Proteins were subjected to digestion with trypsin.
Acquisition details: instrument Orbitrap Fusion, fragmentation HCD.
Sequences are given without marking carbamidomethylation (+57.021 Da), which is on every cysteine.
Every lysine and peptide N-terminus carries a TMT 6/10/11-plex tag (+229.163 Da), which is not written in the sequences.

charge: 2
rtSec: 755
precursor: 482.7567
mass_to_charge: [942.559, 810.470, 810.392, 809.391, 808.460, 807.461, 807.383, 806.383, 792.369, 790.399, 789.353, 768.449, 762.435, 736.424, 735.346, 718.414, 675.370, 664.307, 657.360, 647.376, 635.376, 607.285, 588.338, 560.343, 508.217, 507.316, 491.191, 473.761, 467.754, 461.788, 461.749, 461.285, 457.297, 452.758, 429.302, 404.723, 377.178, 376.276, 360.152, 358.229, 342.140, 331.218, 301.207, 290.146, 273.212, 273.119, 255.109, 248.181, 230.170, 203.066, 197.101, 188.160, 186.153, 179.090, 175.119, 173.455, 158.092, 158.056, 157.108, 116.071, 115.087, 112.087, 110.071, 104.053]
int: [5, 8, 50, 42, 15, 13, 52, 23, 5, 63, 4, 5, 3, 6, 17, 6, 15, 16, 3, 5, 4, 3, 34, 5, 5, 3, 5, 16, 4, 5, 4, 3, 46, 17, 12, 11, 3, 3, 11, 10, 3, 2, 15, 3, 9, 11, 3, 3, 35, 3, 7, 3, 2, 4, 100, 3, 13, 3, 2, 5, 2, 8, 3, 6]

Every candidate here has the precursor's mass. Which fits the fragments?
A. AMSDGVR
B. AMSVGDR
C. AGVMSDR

Choice C (AGVMSDR). The b and y ions that match come to 4 for A, 6 for B and 12 for C.

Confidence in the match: 0.99
Annotation: imm M (104.053), imm R-17 (112.087), y1-18 (157.108), y1-17 (158.092), y1 (175.119), internal SD (203.066), whole tag (230.170), y2-17 (273.119), a1 (273.212), y2 (290.146), b1 (301.207), b2 (358.229), y3-17 (360.152), y3 (377.178), a3 (429.302), b3 (457.297), y4-17 (491.191), y4 (508.217), a4 (560.343), b4 (588.338), y5 (607.285), a5 (647.376), b5-18 (657.360), y6 (664.307), b5 (675.370), b6 (790.399)